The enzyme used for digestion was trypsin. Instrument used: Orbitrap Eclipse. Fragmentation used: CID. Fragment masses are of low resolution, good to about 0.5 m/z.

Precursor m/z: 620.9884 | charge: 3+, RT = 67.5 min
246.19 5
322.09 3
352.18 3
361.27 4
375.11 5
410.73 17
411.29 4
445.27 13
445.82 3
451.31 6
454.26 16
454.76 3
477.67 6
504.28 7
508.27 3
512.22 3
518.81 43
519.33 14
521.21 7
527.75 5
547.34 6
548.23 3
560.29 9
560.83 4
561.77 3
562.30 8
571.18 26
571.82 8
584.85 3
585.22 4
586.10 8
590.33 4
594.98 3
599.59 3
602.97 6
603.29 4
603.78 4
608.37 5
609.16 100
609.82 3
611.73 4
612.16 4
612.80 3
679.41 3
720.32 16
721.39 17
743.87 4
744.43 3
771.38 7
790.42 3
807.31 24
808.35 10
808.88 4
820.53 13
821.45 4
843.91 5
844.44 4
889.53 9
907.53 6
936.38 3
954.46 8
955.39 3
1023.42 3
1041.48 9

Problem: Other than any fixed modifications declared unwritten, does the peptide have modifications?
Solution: Yes, it bears a TMTpro tag on the N-terminus.

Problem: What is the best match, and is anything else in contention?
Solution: [TMTpro]-TTTIVSFSTDEEAR
Estimated confidence: very high, 99%

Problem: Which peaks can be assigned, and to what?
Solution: 518.81 (b7-H2O^2+) | 571.18 (y10^2+ or b8^2+) | 807.31 (y7) | 721.39 (b4) | 410.73 (b5^2+) | 454.26 (b6^2+) | 720.32 (y6) | 820.53 (b5) | 808.35 (y7 13C) | 889.53 (b6-H2O) | 1041.48 (y9) | 954.46 (y8) | 521.21 (y9^2+) | 504.28 (y4) | 907.53 (b6) | 843.91 (b13^2+) | 608.37 (b3) | 246.19 (y2) | 821.45 (b5 13C) | 590.33 (b3-H2O) | 743.87 (b11^2+) | 955.39 (y8 13C) | 679.41 (b10^2+)

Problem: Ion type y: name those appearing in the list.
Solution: y2, y4, y6, y7, y8 and y9.

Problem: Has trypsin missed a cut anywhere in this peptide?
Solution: Count: 0.